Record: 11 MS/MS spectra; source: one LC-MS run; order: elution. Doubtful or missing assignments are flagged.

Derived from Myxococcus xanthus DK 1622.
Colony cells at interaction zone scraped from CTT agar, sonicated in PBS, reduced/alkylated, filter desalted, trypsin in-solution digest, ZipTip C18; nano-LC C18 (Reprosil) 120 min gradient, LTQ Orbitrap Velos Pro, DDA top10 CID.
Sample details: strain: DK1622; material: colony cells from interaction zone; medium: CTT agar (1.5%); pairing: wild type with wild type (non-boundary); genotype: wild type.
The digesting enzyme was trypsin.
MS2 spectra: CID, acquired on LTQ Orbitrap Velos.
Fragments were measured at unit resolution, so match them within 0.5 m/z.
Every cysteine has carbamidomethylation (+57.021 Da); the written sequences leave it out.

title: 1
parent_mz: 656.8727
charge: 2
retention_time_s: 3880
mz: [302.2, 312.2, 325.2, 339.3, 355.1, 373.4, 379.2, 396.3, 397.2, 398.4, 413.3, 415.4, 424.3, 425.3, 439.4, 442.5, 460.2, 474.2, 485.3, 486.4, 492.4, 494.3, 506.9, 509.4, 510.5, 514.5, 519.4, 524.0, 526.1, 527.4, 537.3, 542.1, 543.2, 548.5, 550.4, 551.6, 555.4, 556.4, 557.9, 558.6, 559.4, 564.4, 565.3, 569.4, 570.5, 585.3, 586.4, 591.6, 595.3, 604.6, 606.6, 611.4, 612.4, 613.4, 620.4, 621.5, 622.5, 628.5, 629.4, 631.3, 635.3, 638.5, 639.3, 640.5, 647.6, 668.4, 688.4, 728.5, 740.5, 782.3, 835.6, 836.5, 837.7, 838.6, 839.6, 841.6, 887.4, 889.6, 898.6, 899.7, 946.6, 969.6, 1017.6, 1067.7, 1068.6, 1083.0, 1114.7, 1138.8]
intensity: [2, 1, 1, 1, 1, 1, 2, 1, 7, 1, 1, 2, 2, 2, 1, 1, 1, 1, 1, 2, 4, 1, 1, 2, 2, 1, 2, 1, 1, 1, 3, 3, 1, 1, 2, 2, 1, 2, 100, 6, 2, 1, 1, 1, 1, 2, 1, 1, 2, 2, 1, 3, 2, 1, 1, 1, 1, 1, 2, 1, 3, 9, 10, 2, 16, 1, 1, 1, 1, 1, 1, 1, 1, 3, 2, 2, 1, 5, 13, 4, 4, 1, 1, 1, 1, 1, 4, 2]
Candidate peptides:
1. VVPAGPSVQVFGR - 0.99
Bonds covered: 4 of 12
Peak labels: 379.2 (y3), 557.9 (y11++), 647.6 (precursor-H2O++), 889.6 (y8), 946.6 (y9), 1114.7 (y11)

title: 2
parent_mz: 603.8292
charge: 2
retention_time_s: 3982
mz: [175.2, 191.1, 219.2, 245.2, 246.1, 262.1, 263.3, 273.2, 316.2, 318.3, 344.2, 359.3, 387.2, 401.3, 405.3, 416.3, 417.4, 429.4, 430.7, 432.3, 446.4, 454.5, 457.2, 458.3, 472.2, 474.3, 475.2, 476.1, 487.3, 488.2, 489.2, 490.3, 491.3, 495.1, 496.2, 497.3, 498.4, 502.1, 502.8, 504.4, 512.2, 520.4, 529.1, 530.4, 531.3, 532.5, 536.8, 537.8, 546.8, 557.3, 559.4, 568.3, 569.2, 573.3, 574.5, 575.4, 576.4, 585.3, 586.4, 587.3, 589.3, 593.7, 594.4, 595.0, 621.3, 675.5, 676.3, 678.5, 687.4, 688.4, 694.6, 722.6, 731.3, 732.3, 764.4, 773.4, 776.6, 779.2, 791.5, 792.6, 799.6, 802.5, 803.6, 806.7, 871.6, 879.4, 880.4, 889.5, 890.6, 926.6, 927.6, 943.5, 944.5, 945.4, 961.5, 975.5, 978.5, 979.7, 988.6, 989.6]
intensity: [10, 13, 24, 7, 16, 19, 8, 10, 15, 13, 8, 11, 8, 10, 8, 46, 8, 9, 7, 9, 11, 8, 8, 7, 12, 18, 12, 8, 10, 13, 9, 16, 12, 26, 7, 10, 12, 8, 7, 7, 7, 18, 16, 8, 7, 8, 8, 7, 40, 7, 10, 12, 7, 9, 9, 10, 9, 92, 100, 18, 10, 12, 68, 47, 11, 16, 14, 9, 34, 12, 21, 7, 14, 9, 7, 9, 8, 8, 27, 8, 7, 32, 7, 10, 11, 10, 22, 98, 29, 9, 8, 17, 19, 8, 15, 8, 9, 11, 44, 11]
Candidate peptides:
1. FAVSDTGIGIAR - 0.99
Bonds covered: 10 of 11
Peak labels: 175.2 (y1), 191.1 (a2), 219.2 (b2), 246.1 (y2), 318.3 (b3), 359.3 (y3), 387.2 (b4-H2O), 405.3 (b4), 416.3 (y4), 417.4 (y4 isotope), 502.1 (b5-H2O), 530.4 (y11++), 586.4 (y6), 587.3 (y6 isotope), 594.4 (precursor-H2O++), 621.3 (b6), 687.4 (y7), 688.4 (y7 isotope), 773.4 (b8-H2O), 791.5 (b8), 792.6 (b8 isotope), 802.5 (y8), 803.6 (y8 isotope), 889.5 (y9), 890.6 (y9 isotope), 943.5 (b10-H2O), 961.5 (b10), 988.6 (y10), 989.6 (y10 isotope)

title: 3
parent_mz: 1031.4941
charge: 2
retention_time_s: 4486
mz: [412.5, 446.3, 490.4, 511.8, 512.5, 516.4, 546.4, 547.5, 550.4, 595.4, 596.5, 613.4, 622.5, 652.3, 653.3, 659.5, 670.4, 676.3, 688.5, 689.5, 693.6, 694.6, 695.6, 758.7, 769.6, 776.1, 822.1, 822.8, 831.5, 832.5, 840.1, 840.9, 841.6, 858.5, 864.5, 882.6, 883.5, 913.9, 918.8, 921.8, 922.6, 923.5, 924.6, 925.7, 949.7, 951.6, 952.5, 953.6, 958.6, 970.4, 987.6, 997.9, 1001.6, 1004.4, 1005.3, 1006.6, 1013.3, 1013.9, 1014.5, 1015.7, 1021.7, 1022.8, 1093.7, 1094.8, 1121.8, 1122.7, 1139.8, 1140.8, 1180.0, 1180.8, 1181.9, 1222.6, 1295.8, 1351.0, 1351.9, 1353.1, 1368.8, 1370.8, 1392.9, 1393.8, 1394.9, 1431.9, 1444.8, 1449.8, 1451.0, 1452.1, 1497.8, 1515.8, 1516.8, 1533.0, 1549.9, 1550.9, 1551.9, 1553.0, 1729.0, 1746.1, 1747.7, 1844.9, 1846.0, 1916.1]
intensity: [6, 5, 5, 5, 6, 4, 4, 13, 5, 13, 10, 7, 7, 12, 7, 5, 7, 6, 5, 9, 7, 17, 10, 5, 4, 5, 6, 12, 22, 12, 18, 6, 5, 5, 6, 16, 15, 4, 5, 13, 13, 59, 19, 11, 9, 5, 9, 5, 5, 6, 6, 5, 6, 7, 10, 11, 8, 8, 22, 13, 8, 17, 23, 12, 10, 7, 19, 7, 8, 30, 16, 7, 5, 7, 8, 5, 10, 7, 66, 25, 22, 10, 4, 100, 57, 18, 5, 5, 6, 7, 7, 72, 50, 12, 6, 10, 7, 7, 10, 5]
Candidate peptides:
1. YGYQTGPDSAVTQFTQ[Deamidated]VAK - 0.95
Bonds covered: 16 of 18
Peak labels: 446.3 (y4), 512.5 (b4), 547.5 (y5), 595.4 (b5-H2O), 613.4 (b5), 652.3 (b6-H2O), 670.4 (b6), 694.6 (y6), 776.1 (y15++), 822.8 (y7), 840.1 (y16++), 864.5 (b8-H2O), 882.6 (b8), 921.8 (y17++), 923.5 (y8), 924.6 (y8 isotope), 951.6 (b9-H2O), 952.5 (b9-NH3), 953.6 (b9-NH3 isotope), 1093.7 (y10), 1094.8 (y10 isotope), 1139.8 (b11), 1140.8 (b11 isotope), 1180.8 (y11), 1181.9 (y11 isotope), 1222.6 (b12-H2O), 1295.8 (y12), 1368.8 (b13), 1392.9 (y13), 1393.8 (y13 isotope), 1431.9 (y14-H2O), 1449.8 (y14), 1451.0 (y14 isotope), 1497.8 (b14-H2O), 1515.8 (b14), 1516.8 (b14 isotope), 1533.0 (y15-H2O), 1550.9 (y15), 1551.9 (y15 isotope), 1729.0 (b16-NH3), 1746.1 (b16), 1844.9 (b17), 1846.0 (b17 isotope), 1916.1 (b18)

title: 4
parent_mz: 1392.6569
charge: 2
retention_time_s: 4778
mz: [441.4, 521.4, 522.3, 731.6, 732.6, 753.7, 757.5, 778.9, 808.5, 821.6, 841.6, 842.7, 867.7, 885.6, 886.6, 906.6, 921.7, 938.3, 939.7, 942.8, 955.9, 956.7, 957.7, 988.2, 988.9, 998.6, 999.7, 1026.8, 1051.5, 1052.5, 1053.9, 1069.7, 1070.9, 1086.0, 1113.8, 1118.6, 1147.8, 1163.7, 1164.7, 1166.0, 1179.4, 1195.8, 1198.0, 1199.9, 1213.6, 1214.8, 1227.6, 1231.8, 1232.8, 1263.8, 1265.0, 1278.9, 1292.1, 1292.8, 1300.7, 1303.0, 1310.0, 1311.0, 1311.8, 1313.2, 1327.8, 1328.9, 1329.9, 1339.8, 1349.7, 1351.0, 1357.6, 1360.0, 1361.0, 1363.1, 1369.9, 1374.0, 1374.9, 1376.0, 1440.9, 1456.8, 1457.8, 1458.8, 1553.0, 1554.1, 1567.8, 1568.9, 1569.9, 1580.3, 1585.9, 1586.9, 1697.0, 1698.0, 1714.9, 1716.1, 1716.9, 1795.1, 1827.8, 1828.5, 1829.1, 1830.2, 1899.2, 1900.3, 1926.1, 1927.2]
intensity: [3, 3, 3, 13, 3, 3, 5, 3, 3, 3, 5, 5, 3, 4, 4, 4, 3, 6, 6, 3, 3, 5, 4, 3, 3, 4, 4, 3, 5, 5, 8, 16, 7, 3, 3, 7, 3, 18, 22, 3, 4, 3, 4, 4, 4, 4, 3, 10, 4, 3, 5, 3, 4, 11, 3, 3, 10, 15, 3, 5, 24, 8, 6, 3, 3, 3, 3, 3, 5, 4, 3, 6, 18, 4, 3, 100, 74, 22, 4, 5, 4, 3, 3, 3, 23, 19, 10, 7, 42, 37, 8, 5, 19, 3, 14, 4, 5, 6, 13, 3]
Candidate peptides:
1. AQLQDTLDAIEEPGANEEQPLSEASK via the M+1 peak - 0.60
2. AQ[Deamidated]LQDTLDAIEEPGANEEQPLSEASK - 0.10
3. AQLQ[Deamidated]DTLDAIEEPGANEEQPLSEASK - 0.10
4. anything else - 0.20
Peak labels, assuming the first: 441.4 (b4), 521.4 (y5), 731.6 (y7), 732.6 (y7 isotope), 841.6 (y8-H2O), 885.6 (b8), 939.7 (b9-NH3), 956.7 (b9), 957.7 (b9 isotope), 1069.7 (b10), 1070.9 (b10 isotope), 1231.8 (y11), 1232.8 (y11 isotope), 1292.8 (y24++), 1327.8 (b12), 1328.9 (b12 isotope), 1456.8 (y14), 1457.8 (y14 isotope), 1553.0 (b15), 1567.8 (y15-H2O), 1585.9 (y15), 1586.9 (y15 isotope), 1714.9 (y16), 1716.1 (y16 isotope), 1827.8 (y17)

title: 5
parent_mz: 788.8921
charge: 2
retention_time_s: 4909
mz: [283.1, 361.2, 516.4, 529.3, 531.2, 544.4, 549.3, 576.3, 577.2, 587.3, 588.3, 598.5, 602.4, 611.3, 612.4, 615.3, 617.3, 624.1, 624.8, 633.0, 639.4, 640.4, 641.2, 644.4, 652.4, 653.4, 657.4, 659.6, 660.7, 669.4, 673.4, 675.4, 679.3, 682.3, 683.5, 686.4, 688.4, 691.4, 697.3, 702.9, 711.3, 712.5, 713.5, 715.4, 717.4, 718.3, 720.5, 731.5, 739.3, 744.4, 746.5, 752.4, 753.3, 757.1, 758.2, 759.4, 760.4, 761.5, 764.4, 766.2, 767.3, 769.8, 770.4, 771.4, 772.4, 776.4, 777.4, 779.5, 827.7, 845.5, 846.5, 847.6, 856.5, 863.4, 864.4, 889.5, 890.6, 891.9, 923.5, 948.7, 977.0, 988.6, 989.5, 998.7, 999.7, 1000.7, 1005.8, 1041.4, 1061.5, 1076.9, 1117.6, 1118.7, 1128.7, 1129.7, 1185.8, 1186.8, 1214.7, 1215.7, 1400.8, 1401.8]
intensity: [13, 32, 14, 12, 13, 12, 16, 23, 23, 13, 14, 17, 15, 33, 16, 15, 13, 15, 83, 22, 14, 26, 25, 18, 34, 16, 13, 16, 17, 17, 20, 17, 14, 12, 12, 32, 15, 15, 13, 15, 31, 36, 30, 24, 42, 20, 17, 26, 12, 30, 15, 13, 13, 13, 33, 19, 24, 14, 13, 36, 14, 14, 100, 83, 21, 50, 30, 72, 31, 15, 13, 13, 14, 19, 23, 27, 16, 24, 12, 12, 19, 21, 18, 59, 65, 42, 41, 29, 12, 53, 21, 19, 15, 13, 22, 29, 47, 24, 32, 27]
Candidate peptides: unassigned

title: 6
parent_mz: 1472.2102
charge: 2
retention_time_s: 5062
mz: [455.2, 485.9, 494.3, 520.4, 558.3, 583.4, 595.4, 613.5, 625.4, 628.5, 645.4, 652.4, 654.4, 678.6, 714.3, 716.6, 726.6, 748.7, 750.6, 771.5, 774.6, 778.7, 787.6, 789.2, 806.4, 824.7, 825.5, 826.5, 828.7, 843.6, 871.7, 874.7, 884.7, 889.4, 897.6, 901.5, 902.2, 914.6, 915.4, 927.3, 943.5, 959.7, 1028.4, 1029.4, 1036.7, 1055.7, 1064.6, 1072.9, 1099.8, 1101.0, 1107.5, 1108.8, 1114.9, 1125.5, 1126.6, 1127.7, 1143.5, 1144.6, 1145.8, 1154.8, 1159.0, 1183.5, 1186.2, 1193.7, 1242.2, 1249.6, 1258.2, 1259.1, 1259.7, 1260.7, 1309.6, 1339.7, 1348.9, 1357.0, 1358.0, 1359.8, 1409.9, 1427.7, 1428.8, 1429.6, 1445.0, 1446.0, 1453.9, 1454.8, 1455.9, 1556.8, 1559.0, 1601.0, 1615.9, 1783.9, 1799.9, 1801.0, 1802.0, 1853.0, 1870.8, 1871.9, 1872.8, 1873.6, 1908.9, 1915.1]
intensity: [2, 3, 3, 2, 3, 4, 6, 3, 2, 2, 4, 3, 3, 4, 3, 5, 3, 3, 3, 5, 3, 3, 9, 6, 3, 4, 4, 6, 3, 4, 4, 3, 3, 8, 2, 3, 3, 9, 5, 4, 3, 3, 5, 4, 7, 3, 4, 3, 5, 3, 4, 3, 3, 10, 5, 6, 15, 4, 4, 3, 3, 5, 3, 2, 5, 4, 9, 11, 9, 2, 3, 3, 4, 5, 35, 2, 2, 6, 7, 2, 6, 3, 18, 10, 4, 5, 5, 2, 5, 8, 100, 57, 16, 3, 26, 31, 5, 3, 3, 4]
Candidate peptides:
1. TQ[Deamidated]PTPAEVTFAPSGNTEADQLAACLQPK - 0.85
2. anything else - 0.15
Bonds covered: 11 of 27
Peak labels: 645.4 (y5), 716.6 (y6), 726.6 (b7), 787.6 (y7), 1055.7 (b10-H2O), 1125.5 (y10-H2O), 1127.7 (b11-NH3), 1143.5 (y10), 1258.2 (y24++), 1427.7 (y13-NH3), 1428.8 (y13-NH3 isotope), 1559.0 (y14), 1601.0 (b16), 1615.9 (y15), 1783.9 (b18-NH3), 1799.9 (y17), 1853.0 (y18-H2O), 1870.8 (y18), 1871.9 (y18 isotope)

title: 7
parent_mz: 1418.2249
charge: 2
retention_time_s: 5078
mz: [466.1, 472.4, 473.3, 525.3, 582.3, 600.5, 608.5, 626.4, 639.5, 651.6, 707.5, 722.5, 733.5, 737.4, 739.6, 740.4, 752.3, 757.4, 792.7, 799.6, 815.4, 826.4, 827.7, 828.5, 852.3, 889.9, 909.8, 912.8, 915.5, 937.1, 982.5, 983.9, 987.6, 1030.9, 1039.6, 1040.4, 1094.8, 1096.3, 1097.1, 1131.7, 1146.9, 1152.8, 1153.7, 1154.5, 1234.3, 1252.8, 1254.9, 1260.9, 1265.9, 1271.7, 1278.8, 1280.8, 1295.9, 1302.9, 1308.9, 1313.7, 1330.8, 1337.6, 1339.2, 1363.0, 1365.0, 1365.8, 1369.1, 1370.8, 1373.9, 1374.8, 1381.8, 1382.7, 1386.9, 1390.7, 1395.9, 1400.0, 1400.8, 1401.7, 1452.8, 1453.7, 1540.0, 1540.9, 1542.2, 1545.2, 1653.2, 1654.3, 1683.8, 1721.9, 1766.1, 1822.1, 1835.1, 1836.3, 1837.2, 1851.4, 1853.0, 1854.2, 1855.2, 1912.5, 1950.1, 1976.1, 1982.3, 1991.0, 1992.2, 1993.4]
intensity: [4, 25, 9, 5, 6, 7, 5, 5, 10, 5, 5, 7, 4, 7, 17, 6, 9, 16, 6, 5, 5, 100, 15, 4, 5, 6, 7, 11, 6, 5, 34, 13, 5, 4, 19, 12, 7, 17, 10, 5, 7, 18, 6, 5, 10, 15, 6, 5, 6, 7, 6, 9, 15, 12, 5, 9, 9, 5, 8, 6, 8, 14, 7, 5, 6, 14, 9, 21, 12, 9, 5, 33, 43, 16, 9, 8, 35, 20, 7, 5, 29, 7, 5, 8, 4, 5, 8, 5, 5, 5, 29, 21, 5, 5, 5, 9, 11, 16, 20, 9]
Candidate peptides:
1. EVEQGTLPGASILSGDQGIGVPEGAPPMK via the M+1 peak - 0.99
Bonds covered: 12 of 28
Peak labels: 472.4 (y4), 473.3 (y4 isotope), 600.5 (y6), 626.4 (b6-H2O), 739.6 (b7-H2O), 757.4 (b7), 826.4 (y8), 982.5 (y10 or b10), 1039.6 (y22++), 1096.3 (y23++), 1152.8 (y12), 1153.7 (y12 isotope), 1278.8 (b13-NH3), 1280.8 (y13), 1295.9 (b13), 1365.8 (b14-NH3), 1382.7 (b14), 1395.9 (y14), 1452.8 (y15), 1453.7 (y15 isotope), 1540.0 (y16), 1540.9 (y16 isotope), 1653.2 (y17), 1654.3 (y17 isotope), 1721.9 (b18-H2O), 1766.1 (y18), 1835.1 (b19-H2O or y19-H2O), 1853.0 (y19 or b19), 1991.0 (b21-H2O)

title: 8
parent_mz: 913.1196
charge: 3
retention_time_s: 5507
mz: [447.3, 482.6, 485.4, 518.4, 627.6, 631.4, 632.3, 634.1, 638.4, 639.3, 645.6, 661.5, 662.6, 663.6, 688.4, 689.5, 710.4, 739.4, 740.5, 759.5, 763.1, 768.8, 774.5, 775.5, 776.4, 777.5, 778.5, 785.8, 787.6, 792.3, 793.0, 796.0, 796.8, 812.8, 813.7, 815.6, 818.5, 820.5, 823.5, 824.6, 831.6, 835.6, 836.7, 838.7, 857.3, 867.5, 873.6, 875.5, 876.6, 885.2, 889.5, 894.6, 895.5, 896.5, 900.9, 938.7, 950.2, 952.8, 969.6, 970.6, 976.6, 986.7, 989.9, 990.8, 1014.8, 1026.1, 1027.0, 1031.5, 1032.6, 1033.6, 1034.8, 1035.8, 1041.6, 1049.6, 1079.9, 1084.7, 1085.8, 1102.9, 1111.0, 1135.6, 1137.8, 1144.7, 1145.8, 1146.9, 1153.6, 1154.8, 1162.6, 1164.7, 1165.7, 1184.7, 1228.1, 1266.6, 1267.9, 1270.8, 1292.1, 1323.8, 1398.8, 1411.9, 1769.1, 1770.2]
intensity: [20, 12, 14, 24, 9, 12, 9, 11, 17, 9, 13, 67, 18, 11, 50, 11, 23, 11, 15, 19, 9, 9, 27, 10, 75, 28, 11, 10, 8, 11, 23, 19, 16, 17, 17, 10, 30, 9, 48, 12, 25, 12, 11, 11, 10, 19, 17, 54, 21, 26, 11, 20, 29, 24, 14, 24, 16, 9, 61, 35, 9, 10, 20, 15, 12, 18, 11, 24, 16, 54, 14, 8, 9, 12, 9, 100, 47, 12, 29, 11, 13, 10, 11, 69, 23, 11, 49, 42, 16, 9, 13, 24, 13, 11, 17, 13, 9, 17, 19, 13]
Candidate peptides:
1. GPDGAQLALDSQLGSGSVDPLAGLAYQH - 0.99
Bonds covered: 15 of 27
Peak labels: 447.3 (y3), 518.4 (y4), 631.4 (y5), 688.4 (y6), 689.5 (y6 isotope), 710.4 (b8), 759.5 (y7), 793.0 (y16++), 823.5 (b9), 824.6 (b9 isotope), 857.3 (y17++), 885.2 (b19++), 938.7 (b10), 969.6 (y9), 970.6 (y9 isotope), 1014.8 (y20++), 1084.7 (y10), 1085.8 (y10 isotope), 1135.6 (b12-H2O), 1153.6 (b12), 1266.6 (b13), 1270.8 (y12), 1292.1 (b27++ or y26++), 1323.8 (b14)

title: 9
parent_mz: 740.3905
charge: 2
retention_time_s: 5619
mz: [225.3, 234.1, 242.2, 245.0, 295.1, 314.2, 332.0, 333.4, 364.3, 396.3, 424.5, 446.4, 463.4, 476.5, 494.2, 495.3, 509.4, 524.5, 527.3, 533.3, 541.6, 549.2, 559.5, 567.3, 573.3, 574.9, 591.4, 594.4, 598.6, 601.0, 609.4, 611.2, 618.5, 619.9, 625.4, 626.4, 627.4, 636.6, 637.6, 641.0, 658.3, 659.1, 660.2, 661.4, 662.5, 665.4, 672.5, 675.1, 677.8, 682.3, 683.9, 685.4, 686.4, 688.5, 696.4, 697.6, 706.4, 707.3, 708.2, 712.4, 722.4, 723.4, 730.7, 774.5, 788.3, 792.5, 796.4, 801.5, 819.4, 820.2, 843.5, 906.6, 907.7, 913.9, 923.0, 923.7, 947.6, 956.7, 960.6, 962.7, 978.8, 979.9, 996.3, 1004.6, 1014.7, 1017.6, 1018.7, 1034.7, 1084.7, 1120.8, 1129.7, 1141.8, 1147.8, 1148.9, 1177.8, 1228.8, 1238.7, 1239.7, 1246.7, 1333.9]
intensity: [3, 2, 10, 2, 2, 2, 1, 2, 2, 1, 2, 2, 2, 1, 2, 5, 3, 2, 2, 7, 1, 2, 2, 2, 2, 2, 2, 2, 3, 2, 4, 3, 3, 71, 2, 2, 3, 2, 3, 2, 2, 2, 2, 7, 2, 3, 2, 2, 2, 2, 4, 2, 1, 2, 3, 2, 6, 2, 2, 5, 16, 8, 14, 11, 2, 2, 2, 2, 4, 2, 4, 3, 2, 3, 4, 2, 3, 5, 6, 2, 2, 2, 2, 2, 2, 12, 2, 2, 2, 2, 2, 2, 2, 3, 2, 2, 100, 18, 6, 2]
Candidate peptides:
1. IQPGQIIYTYFH - 0.99
Bonds covered: 4 of 11
Peak labels: 225.3 (b2-NH3), 242.2 (b2), 567.3 (y4), 619.9 (y10++), 637.6 (b6), 712.4 (y5-H2O), 843.5 (y6), 956.7 (y7), 1238.7 (y10), 1239.7 (y10 isotope)

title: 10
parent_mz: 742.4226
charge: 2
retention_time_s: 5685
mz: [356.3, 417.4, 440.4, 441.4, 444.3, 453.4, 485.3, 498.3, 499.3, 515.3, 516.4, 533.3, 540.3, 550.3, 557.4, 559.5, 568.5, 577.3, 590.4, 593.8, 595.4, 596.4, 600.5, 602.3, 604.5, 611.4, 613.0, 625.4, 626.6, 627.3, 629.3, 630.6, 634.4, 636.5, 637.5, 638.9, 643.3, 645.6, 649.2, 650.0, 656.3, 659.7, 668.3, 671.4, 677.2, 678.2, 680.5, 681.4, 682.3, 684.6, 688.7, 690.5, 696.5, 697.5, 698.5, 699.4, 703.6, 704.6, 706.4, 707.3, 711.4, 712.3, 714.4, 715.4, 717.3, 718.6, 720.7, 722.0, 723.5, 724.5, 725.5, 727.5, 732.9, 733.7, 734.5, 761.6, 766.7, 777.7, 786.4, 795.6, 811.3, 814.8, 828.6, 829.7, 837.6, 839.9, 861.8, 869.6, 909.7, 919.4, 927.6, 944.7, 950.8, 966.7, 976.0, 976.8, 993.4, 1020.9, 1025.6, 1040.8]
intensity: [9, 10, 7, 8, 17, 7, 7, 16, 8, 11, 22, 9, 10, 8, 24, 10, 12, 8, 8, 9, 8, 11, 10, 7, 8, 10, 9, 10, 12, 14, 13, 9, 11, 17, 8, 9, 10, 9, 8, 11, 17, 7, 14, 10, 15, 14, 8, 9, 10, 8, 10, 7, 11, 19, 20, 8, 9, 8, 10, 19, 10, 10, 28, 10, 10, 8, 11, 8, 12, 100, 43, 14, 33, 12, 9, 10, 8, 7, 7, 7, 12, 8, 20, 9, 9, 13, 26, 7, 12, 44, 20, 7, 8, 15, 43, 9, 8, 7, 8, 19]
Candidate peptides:
1. LDVTAGVTGILPSLQ - 0.35
2. anything else - 0.65
Peak labels: 444.3 (y4), 557.4 (y5 or b6), 727.5 (y7), 732.9 (precursor-H2O++), 828.6 (y8), 829.7 (y8 isotope), 927.6 (b10 or y9)

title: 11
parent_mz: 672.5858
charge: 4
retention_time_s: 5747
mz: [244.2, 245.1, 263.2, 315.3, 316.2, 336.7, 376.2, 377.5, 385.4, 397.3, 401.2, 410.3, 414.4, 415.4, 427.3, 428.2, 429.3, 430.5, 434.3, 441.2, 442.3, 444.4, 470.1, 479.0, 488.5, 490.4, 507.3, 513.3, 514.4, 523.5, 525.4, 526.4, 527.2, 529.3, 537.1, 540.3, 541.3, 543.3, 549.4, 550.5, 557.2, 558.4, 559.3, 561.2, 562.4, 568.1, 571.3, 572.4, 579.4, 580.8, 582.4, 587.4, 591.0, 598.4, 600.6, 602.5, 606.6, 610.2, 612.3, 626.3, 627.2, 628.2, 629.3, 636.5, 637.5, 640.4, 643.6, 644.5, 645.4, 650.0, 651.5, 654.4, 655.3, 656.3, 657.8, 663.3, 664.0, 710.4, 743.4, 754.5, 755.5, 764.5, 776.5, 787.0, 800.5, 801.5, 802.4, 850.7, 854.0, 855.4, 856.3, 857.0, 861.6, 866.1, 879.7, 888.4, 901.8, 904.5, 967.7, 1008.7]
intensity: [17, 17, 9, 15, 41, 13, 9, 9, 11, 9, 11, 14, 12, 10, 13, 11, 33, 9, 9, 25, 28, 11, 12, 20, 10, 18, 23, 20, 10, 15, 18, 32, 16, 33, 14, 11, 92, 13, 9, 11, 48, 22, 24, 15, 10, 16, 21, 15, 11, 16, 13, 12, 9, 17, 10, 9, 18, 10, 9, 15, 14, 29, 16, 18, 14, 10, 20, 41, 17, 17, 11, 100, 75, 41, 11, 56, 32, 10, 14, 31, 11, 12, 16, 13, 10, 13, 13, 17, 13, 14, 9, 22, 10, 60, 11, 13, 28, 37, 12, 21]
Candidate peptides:
1. QVSPITQMAGTFEHATGEEPFALPK via the M+1 peak - 0.75
2. Q[Deamidated]VSPITQMAGTFEHATGEEPFALPK - 0.10
3. anything else - 0.15
A deamidated peptide is hard to tell from a heavier isotope of the unmodified one.
Peak labels, assuming the first: 244.2 (y2), 525.4 (b5), 557.2 (y5-H2O), 558.4 (y5-H2O isotope), 626.3 (b6), 654.4 (y6-H2O), 754.5 (b7), 755.5 (b7 isotope), 764.5 (b14++), 787.0 (y14++), 801.5 (y7), 866.1 (y16++)